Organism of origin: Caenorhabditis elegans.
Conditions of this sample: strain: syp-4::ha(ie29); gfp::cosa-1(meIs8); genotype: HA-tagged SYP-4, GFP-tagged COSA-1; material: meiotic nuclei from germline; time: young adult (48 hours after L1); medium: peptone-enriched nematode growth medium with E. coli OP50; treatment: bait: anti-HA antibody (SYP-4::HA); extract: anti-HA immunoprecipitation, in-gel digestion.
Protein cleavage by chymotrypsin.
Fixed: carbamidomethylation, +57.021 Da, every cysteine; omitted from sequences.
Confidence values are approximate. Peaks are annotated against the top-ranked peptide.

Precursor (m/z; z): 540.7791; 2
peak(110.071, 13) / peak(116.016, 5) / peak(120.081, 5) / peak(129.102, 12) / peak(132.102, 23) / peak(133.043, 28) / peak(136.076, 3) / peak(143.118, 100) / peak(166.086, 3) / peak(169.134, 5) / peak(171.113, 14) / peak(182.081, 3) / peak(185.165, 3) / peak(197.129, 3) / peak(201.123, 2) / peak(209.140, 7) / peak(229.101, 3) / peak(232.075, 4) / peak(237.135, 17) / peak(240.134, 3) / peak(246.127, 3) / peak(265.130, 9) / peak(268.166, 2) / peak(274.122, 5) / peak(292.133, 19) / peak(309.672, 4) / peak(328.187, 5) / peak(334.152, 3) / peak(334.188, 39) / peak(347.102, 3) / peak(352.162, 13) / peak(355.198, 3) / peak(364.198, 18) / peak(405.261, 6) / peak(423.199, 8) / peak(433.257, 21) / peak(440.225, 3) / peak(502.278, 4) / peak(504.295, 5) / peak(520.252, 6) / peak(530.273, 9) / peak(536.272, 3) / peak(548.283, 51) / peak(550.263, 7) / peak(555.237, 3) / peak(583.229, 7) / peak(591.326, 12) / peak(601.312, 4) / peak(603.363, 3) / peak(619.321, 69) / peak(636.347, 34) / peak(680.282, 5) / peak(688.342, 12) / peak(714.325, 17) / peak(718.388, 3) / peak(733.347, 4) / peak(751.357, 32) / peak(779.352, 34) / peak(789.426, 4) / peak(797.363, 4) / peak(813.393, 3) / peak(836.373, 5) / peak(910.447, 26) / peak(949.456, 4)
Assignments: H immonium 110.07 | y1 132.10 | C(cam) immonium 133.04 | a2 143.12 | b2 171.11 | b3 268.17 | y2-H2O 274.12 | y2 292.13 | int PVH 334.19 | int DAC 347.10 | int HVD 352.16 | int HVDA 423.20 | int PVHV 433.26 | b5 504.30 | int PVHVD 548.28 | b6 603.36 | int PVHVDA 619.32 | y6 714.33 | b7 718.39 | b8 789.43 | y7 813.39 | y8 910.45 | b9 949.46
Top candidate: GIPVHVDACL, 99%
Elemental formula: C47H77N13O14S | Calculated monoisotopic mass: 1079.5434 Da | Mass error: +0.3 ppm | Explained intensity: 60% | Cleavages seen: 8 of 9 | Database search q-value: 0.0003 | Protein: Sphingosine-1-phosphate lyase (spl-1, Q9Y194) | Taxon: Caenorhabditis elegans | Measured neutral mass: 1079.544 Da | Order not shown by the fragments: G1-I2